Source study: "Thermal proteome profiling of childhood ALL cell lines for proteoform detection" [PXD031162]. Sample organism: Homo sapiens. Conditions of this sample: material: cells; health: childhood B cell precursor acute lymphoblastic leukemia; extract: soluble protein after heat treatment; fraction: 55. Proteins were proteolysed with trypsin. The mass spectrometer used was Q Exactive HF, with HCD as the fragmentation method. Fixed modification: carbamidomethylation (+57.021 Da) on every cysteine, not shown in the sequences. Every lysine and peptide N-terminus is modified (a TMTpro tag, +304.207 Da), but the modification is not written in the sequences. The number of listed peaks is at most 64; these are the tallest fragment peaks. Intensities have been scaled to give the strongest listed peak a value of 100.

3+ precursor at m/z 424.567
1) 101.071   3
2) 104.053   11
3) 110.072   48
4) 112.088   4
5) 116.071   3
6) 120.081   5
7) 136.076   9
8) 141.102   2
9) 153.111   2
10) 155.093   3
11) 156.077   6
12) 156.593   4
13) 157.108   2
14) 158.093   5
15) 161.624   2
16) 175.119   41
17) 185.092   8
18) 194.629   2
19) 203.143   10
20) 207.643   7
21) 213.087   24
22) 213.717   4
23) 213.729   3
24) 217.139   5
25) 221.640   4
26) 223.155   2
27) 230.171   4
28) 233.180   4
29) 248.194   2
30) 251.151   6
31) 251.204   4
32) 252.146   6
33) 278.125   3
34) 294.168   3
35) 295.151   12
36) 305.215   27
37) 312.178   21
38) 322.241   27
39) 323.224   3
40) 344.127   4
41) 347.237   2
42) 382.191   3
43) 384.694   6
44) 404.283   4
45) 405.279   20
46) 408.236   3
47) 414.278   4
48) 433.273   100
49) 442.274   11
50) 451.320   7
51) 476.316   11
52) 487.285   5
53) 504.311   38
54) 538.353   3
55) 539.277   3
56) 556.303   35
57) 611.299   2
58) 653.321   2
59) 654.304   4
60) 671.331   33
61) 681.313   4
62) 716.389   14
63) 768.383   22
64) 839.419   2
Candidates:
1. QAPDMLHR [99%]
Theoretical neutral mass: 1270.6777 Da; Explained intensity: 77%; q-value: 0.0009; From protein: Ras GTPase-activating protein-binding protein 1 (G3BP1, Q13283); Protein positions: 25-32; Observed mass: 1270.679 Da; Order taken from the database: M5-L6
Annotated peaks: imm. Q at 101.071; imm. M at 104.053; imm. H at 110.072; imm. R-NH3 at 112.088; y2++ at 156.593; y1-H2O at 157.108; y1-NH3 at 158.093; y1 at 175.119; internal PD-CO at 185.092; internal PD at 213.087; internal LH-CO at 223.155; internal LH at 251.151; y2-H2O at 294.168; y2-NH3 at 295.151; intact tag at 305.215; y2 at 312.178; internal PDM at 344.127; internal MLH at 382.191; y6++ at 384.694; a1 at 405.279; y3-NH3 at 408.236; b1 at 433.273; a2 at 476.316; b2-NH3 at 487.285; b2 at 504.311; y4-NH3 at 539.277; y4 at 556.303; y5-H2O at 653.321; y5-NH3 at 654.304; y5 at 671.331; b4 at 716.389; y6 at 768.383; y7 at 839.419